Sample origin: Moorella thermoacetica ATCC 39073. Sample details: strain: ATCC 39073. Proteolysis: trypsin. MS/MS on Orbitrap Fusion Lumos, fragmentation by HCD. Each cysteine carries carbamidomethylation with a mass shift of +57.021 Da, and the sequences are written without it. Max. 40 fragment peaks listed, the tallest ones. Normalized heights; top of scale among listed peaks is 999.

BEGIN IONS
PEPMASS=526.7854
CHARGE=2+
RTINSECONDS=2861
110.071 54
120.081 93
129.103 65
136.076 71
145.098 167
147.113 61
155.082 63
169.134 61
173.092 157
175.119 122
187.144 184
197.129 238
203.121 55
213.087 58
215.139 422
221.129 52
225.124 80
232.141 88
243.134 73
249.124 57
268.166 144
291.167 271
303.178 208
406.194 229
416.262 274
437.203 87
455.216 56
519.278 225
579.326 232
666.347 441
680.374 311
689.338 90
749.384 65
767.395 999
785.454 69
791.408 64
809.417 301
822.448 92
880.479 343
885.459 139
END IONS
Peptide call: ATITFIDGSK
Match probability: 99%
Modifications: none
Calculated mass: 1051.5550 Da
Intensity explained: 62%
Cleavages seen: 7 of 9
Protein: Uncharacterized protein (Moth_2320, Q2RG32)
Location: 33-42
Protein's organism: Moorella thermoacetica
Neutral mass: 1051.556 Da
Ions assigned: 147.113 is y(1)+ +K, 291.167 is y(3)+ +GS, 406.194 is y(4)+ +D, 519.278 is y(5)+ +I, 666.347 is y(6)+ +F, 767.395 is y(7)+ +T, 880.479 is y(8)+ +I, 173.092 is b(2)+ +AT, 129.103 is y(1)-H2O+, 749.384 is y(7)-H2O+, 155.082 is b(2)-H2O+, 268.166 is b(3)-H2O+, 145.098 is a(2)+, 187.144 is TI-CO internal, 197.129 is TI-H2O internal, 215.139 is TI internal, 221.129 is TF-CO internal, 249.124 is TF internal, 120.081 is imm. F
Probable co-eluting peptide: ELETYLAGR (2+, m/z 526.28): 175.119 is y(1)+, 232.141 is y(2)+, 243.134 is b(2)+, 303.178 is y(3)+, 416.262 is y(4)+, 579.326 is y(5)+, 680.374 is y(6)+, 809.417 is y(7)+